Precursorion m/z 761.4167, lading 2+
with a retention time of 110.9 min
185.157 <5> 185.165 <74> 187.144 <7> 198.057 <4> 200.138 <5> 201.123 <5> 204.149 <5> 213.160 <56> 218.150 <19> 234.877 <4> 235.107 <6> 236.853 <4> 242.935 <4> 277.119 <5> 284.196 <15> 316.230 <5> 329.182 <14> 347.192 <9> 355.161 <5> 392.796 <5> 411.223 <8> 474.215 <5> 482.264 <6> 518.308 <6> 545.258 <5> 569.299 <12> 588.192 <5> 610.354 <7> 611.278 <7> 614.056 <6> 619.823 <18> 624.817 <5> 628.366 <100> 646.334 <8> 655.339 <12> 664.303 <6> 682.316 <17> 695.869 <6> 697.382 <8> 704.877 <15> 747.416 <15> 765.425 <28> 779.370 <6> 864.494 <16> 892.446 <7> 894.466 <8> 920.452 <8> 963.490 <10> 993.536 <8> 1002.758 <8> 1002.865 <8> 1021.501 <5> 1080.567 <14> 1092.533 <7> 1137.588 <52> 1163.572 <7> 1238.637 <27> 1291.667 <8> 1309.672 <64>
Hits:
1. IVAEKTGVLESGYR, highly likely, 90%
Mods: none
Molecular formula: C67H112N18O22
Calculated mass: 1520.8199 Da
Error: -0.7 ppm
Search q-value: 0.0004
Protein match: HIT family protein (CT0058, Q8KGB0)
Residues: 74-87
Precursor neutral mass: 1520.819 Da
Peak assignments: a2 185.165, b2 213.160, b3 284.196, internal-AEK 329.182, y5 611.278, y11^2 619.823, y12-H2O^2 646.334, y12^2 655.339, y13-H2O^2 695.869, y13^2 704.877, y9-H2O 963.490, y11 1238.637, y12-H2O 1291.667, y12 1309.672

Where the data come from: Species of origin: Chlorobaculum tepidum TLS. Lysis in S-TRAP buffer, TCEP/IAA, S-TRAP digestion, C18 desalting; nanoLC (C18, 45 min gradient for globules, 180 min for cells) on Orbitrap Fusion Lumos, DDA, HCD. Sample details: material: whole cell lysate; time: 40 hours post incubation. Digestion was done with trypsin. Fragmentation technique: HCD.